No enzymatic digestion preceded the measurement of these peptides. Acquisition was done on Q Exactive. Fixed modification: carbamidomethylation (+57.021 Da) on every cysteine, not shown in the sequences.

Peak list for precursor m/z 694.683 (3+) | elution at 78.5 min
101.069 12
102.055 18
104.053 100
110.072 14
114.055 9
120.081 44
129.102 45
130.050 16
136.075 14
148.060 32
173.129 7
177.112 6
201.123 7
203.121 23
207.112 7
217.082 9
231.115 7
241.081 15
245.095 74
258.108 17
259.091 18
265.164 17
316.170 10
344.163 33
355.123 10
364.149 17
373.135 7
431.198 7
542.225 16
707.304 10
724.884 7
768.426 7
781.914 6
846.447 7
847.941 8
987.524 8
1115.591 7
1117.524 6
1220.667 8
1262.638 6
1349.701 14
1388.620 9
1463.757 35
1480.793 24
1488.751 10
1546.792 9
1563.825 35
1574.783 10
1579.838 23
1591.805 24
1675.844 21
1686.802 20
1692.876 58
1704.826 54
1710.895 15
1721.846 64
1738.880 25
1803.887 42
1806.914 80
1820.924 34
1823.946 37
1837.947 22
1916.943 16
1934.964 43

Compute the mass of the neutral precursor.
2081.027 Da; that is (m/z − 1.00728) times 3.

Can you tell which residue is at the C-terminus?
That is glutamate (E).

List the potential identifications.
#1 (ac)-AMVSEFLKQARFLENQE | 0.99

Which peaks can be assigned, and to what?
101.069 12 immonium Q
102.055 18 immonium E
104.053 100 immonium M
110.072 14 ?
114.055 9 b1
120.081 44 immonium F
129.102 45 ?
130.050 16 y1-H2O
136.075 14 ?
148.060 32 y1
173.129 7 ?
177.112 6 ?
201.123 7 ?
203.121 23 int(MV-CO)
207.112 7 ?
217.082 9 int(SE)
231.115 7 int(MV)
241.081 15 ?
245.095 74 b2
258.108 17 y2-H2O
259.091 18 y2-NH3
265.164 17 ?
316.170 10 a3
344.163 33 b3
355.123 10 ?
364.149 17 int(SEF)
373.135 7 y3-NH3
431.198 7 b4
542.225 16 b5-H2O
707.304 10 b6
724.884 7 ?
768.426 7 ?
781.914 6 ?
846.447 7 ?
847.941 8 ?
987.524 8 ?
1115.591 7 ?
1117.524 6 y9-NH3
1220.667 8 ?
1262.638 6 y10
1349.701 14 ?
1388.620 9 ?
1463.757 35 ?
1480.793 24 ?
1488.751 10 ?
1546.792 9 b13-NH3
1563.825 35 b13
1574.783 10 ?
1579.838 23 ?
1591.805 24 ?
1675.844 21 b14-NH3
1686.802 20 ?
1692.876 58 b14
1704.826 54 ?
1710.895 15 ?
1721.846 64 y14-NH3
1738.880 25 y14
1803.887 42 ?
1806.914 80 b15
1820.924 34 y15-NH3
1823.946 37 ?
1837.947 22 y15
1916.943 16 b16-H2O
1934.964 43 b16